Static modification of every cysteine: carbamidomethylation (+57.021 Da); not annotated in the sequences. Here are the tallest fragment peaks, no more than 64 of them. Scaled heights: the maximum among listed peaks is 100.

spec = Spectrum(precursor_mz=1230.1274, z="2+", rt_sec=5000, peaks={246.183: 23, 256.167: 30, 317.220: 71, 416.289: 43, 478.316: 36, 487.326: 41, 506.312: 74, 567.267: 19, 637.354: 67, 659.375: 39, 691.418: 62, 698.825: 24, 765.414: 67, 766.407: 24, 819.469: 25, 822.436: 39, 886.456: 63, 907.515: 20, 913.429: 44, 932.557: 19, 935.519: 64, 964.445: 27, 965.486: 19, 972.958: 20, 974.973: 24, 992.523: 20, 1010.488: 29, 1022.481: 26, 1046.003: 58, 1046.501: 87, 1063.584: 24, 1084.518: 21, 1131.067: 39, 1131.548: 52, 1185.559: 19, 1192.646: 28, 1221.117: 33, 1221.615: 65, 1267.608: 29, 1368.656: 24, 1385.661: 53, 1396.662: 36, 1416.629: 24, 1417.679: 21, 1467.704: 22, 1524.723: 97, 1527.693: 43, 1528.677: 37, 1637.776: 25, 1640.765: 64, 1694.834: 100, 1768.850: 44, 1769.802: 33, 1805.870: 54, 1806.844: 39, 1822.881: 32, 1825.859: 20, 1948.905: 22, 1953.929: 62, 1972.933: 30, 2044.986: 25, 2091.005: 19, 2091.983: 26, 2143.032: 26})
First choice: VVGIHMQGLGCDEMLQGFAVAVK
Certainty: confident, 99%
Next best: none close
Chemical formula: C107H175N29O31S3 | Theoretical neutral mass: 2458.2171 Da | Explained intensity: 72% | Protein match: Glutathione reductase, mitochondrial (GSR, P00390) | Species: Homo sapiens | Measured neutral mass: 2458.240 Da | Order taken from the database: C11-D12, V22-K23
Fragment ions:
1694.834	y16
1524.723	y14
1046.501	y19^2 M+1
506.312	b5
317.220	y3
637.354	b6
765.414	b7
1221.615	parent-NH3^2
935.519	b9
1640.765	b15
691.418	y7
1953.929	y18
1046.003	y19^2
1805.870	y17-NH3
1768.850	b16
913.429	b17^2
416.289	y4
1527.693	b14
487.326	y5
1131.067	y21^2
822.436	b8
1396.662	b13
478.316	a5
1221.117	parent-H2O^2
1822.881	y17
1972.933	b18
256.167	b3
1267.608	b12
1192.646	y11
1022.481	b19^2
2143.032	b20
819.469	y8
698.825	b13^2
1368.656	a13
246.183	y2
1467.704	y13
1825.859	b17
992.523	b10
2091.005	y19
932.557	y9

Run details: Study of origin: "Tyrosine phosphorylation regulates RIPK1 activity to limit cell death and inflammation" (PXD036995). The biological material was derived from Homo sapiens. The study asks how tyrosine phosphorylation of RIPK1 regulates TNF-induced cell death and inflammation. For the proteomics part, Flag-tagged human RIPK1 was overexpressed in HEK293T cells and immunoprecipitated to identify associated proteins, including candidate kinases, by LC-MS/MS of excised gel bands. Conditions of this sample: strain: HEK293T; material: cells; genotype: overexpression of Flag-tagged human RIPK1; treatment: anti-Flag pull-down of Flag-RIPK1; extract: anti-Flag immunoprecipitate, in-gel tryptic digest. The sample was digested using trypsin. Fragmentation: HCD; instrument: Orbitrap Fusion.